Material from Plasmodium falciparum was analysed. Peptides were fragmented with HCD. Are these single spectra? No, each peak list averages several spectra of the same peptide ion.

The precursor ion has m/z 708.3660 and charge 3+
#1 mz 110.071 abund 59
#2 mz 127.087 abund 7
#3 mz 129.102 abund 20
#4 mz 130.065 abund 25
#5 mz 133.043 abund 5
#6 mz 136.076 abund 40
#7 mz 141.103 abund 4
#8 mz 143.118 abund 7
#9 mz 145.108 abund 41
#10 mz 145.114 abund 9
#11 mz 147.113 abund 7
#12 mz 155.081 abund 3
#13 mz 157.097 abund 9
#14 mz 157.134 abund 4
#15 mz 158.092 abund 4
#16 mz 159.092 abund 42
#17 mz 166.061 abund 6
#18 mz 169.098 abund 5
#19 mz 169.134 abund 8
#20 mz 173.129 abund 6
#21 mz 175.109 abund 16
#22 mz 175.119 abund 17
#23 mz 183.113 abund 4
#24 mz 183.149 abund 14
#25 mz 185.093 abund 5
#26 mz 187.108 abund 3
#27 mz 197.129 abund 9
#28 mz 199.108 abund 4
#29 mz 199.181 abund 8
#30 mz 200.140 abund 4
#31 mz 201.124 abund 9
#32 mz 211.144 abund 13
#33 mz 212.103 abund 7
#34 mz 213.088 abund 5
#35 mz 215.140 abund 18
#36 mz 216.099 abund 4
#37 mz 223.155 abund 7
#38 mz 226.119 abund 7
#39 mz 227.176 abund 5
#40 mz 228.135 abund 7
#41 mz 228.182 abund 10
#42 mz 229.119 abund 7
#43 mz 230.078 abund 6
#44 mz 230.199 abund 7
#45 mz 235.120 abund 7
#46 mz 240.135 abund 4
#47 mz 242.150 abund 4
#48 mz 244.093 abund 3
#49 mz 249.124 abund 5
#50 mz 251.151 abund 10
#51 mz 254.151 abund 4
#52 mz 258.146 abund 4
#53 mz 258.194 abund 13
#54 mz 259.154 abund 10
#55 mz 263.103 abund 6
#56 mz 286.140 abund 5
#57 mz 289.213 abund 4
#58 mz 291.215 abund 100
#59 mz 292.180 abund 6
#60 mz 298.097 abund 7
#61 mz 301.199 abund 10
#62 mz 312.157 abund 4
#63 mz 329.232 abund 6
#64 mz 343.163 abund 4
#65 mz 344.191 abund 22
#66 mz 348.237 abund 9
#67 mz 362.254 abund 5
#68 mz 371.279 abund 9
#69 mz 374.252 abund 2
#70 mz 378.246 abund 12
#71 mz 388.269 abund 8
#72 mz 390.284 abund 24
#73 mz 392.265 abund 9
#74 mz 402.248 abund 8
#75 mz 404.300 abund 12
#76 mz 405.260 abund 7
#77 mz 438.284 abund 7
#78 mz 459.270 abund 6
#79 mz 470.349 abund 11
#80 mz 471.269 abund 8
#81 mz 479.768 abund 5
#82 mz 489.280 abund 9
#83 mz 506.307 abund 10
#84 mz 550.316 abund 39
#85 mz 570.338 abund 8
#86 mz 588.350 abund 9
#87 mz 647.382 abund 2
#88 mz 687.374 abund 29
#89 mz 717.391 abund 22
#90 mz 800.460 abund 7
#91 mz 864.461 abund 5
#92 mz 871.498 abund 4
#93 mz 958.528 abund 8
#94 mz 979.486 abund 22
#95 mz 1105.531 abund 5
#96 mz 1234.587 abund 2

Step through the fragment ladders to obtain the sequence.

Precursor m/z 708.3660 at 3+ works out to 2122.076 Da neutral mass.

y ladder, starting at 19.018 for water plus a proton, read from the C-terminus:
y1 291.215: +272.197 = K(+144.10)
y2 390.284: +99.069 = V
y? 550.316: +160.032 = a mass that would fit C + G
y? 687.374: +137.058 = H
y? 800.460: +113.086 = L/I
y? 871.498: +71.038 = A
y? 958.528: +87.030 = S
Remainder from the last y ion to MH+: 1164.56 = a gap (residues unknown)

The b series is read from the N-terminus and starts from a proton (1.007):
b1 258.194: +257.187 = L/I with the terminal +144.10
b3 402.248: +144.054 = a mass that would fit G + S
b4 489.280: +87.032 = S
b5 588.350: +99.070 = V
b6 717.391: +129.041 = E
b7 864.461: +147.070 = F
b8 979.486: +115.025 = D

Across the two ladders, b 979.486 to the complement of y 958.528: 186.08 = W

From these steps alone: [iTRAQ4plex]-L[144.054 Da]SVEFDWSALH[160.032 Da]VK[iTRAQ4plex]. I and L are not distinguished.

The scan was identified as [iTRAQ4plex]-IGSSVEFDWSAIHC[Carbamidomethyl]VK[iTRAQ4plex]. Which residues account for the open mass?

144.054: GS, 144.053 by calculation
160.032: C[Carbamidomethyl], 160.031 by calculation
Whole peptide: calculated 2122.076 Da, measured 2122.076.

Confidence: 0.99
Matched peaks: y1 291.215, y2 390.284, y3 550.316, y4 687.374, y4(2+) 344.191, y5 800.460, y6 871.498, y7 958.528, y7(2+) 479.768, b1 258.194, b3 402.248, b4 489.280, b5 588.350, b6 717.391, b7 864.461, b8 979.486, b4-H2O 471.269, b5-H2O 570.338, b10-H2O 1234.587, a1 230.199, a3 374.252, int(SV-H2O) 169.098, int(SV) 187.108, int(VE-CO) 201.124, int(IH-CO) 223.155, int(VE) 229.119, int(IH) 251.151, int(FD) 263.103, int(HC[Carbamidomethyl]) 298.097, imm. H 110.071, imm. C(cam) 133.043, imm. W 159.092, cleaved tag 145.108